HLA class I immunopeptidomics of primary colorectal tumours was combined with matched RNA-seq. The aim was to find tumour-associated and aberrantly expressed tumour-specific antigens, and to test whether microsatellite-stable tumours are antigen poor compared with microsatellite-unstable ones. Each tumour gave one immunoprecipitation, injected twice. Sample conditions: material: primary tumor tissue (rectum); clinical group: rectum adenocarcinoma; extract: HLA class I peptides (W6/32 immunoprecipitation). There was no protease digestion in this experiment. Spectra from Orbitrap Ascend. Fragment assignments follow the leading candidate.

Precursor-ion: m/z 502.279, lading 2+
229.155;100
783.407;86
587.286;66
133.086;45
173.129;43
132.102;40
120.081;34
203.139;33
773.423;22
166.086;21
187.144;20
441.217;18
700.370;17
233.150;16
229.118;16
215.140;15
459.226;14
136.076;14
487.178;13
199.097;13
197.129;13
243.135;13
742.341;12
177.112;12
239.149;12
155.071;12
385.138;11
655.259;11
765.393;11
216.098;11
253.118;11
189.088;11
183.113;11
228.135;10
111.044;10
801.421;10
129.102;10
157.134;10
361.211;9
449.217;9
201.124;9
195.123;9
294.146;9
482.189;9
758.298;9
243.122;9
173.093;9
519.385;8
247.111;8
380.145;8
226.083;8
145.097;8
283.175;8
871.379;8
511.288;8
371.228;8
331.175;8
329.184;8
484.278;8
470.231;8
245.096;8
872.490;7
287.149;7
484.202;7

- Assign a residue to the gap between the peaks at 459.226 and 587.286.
  A residue mass of 128.059, that of glutamine (Q), matches the observed gap of 128.060.

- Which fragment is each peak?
  132.10 y1 +L, 203.14 y2 +A, 245.10 b2 +M[Oxidation]P, 459.23 b4 +TI, 587.29 b5 +Q, 700.37 b6 +I, 801.42 b7 +T, 441.22 b4-H2O, 783.41 b7-H2O, 773.42 a7

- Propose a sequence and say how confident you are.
  M[Oxidation]PTIQITAL (95%)

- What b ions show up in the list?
  b2, b4, b5, b6 and b7.

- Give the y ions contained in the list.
  y1 and y2.

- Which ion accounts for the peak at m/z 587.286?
  mz=587.286; ion=b5; description=the first 5 residues (MPTIQ), charge 1+